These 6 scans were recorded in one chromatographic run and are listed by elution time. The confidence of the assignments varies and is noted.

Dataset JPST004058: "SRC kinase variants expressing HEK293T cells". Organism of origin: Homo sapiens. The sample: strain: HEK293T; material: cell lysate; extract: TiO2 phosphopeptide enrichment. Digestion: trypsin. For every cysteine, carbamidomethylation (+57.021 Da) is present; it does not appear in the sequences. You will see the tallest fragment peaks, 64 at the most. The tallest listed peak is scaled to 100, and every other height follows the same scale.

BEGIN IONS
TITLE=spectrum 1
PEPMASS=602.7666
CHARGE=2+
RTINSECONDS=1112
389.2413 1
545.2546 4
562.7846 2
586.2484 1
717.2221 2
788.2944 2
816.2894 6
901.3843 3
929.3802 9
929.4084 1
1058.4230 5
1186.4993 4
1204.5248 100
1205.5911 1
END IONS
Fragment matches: 389.2413: y3; 545.2546: y8++; 717.2221: b5; 816.2894: b6; 929.3802: b7; 1058.4230: b8; 901.3843: a7; 1204.5248: p
Likeliest peptide: DRDY[Phospho]SVLEK [0.98]
Mass error: +1.1 ppm | Source protein: E3 ubiquitin-protein ligase RBBP6 (RBBP6, Q7Z6E9) | Location: 1405-1413 | Species: Homo sapiens | Precursor neutral mass: 1203.519 Da

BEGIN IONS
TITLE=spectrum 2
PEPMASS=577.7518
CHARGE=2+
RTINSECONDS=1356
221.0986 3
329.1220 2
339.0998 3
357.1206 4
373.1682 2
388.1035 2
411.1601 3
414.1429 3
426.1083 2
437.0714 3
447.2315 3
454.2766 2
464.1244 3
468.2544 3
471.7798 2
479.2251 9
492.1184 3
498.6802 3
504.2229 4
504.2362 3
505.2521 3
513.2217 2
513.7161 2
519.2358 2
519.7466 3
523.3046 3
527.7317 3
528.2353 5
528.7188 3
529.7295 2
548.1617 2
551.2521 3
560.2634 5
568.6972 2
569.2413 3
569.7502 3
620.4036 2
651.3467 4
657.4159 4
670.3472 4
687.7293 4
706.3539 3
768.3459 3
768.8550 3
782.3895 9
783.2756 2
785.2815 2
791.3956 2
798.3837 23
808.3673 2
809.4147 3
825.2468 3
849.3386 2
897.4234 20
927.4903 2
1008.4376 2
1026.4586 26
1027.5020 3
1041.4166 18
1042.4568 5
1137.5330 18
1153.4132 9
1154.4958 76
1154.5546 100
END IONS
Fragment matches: 479.2251: y4; 798.3837: y7; 1041.4166: y8; 357.1206: b2; 414.1429: b3; 329.1220: a2; 569.2413: p-NH3++; 1154.4958: p
Likeliest peptide: IY[Phospho]GYVCATK [0.90]
Mass error: +1.0 ppm | Source protein: Ubiquitin carboxyl-terminal hydrolase CYLD (CYLD, Q9NQC7) | Location: 650-658 | Species: Homo sapiens | Precursor neutral mass: 1153.489 Da

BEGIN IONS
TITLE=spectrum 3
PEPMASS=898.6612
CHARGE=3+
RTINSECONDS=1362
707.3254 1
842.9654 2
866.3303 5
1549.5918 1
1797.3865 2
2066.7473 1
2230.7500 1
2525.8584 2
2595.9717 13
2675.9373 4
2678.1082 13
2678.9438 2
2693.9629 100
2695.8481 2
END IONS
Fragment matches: 1549.5918: y13; 2525.8584: y21; 2693.9629: p
Likeliest peptide: APETDDS[Phospho]FSDVDCHSNQEDTGCK [0.20]; else APETDDSFS[Phospho]DVDCHSNQEDTGCK [0.15]; else APET[Phospho]DDSFSDVDCHSNQEDTGCK [0.15]
These differ only in where the modification sits.
Precursor neutral mass: 2692.962 Da

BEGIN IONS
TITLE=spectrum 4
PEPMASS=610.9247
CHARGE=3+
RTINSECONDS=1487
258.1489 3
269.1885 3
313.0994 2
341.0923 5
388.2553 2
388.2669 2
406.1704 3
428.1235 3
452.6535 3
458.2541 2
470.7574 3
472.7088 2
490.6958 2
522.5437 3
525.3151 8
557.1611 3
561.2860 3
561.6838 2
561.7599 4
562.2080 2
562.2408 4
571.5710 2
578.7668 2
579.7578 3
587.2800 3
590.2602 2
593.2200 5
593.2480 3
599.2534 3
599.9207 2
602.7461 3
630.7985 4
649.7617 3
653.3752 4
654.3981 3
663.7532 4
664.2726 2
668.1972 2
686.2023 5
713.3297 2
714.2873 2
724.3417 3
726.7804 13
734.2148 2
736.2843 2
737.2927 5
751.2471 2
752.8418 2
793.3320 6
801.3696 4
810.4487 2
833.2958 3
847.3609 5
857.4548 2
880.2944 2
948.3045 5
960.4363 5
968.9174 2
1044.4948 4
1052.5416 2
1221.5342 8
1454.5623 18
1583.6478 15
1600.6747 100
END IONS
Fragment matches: 388.2553: y3; 525.3151: y4; 653.3752: y5; 587.2800: y9++; 630.7985: y10++; 1600.6747: y12; 258.1489: y2-NH3; 578.7668: y9-NH3++; 1583.6478: y12-NH3; 341.0923: internal PY[Phospho]; 428.1235: internal PY[Phospho]S; 557.1611: internal PY[Phospho]SE
Likeliest peptide: ETPY[Phospho]SEEDFQHLQK [0.65]; else ET[Phospho]PYSEEDFQHLQK [0.35]
These differ only in where the modification sits.
Source protein: Protein MIS12 homolog (MIS12, Q9H081) | Location: 106-119 | Species: Homo sapiens | Precursor neutral mass: 1829.752 Da

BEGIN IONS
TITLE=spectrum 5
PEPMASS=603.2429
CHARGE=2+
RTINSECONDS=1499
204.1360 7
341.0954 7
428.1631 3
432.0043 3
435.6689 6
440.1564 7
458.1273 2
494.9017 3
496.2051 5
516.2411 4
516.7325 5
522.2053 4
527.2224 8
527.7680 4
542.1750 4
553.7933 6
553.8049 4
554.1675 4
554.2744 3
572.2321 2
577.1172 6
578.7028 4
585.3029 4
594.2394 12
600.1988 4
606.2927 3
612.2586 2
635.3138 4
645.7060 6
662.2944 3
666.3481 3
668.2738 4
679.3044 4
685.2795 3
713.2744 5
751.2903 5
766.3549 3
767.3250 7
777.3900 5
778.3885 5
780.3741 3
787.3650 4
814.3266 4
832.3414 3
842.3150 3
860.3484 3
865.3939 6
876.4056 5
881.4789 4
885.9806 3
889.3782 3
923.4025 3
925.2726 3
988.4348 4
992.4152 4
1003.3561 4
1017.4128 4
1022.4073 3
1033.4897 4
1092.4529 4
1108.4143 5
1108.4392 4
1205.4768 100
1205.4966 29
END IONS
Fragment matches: 204.1360: y2; 606.2927: y5; 865.3939: y7; 1108.4143: y8; 341.0954: b2; 440.1564: b3; 600.1988: b4; 713.2744: b5; 842.3150: b6; 685.2795: a5; 814.3266: a6; 594.2394: p-H2O++; 1205.4768: p
Likeliest peptide: PY[Phospho]VCLECGK [0.85]
Mass error: +4.5 ppm | Precursor neutral mass: 1204.471 Da

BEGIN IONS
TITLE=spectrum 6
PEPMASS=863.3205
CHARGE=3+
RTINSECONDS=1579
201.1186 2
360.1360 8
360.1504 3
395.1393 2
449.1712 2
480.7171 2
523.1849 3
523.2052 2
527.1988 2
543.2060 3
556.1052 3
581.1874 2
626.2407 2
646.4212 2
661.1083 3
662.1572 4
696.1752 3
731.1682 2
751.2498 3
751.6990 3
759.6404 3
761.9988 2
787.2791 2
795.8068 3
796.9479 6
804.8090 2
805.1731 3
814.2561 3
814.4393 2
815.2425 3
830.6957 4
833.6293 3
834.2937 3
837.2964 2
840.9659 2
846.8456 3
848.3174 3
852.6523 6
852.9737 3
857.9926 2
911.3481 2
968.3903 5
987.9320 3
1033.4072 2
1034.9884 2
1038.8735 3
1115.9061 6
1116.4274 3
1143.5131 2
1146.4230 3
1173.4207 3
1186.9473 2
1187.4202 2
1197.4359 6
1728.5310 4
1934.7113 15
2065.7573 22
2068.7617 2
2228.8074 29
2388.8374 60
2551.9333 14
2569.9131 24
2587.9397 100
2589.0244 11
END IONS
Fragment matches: 480.7171: y7++; 1934.7113: y14; 2065.7573: y15; 2228.8074: y16; 2388.8374: y17; 360.1360: b3; 523.2052: b4; 751.2498: b6-H2O; 2587.9397: p
Likeliest peptide: AQCYMDTEQY[Phospho]EEAVRDY[Phospho]EK [0.90]
Mass error: +2.9 ppm | Source protein: DnaJ homolog subfamily C member 7 (DNAJC7, Q99615) | Location: 335-353 | Species: Homo sapiens | Precursor neutral mass: 2586.940 Da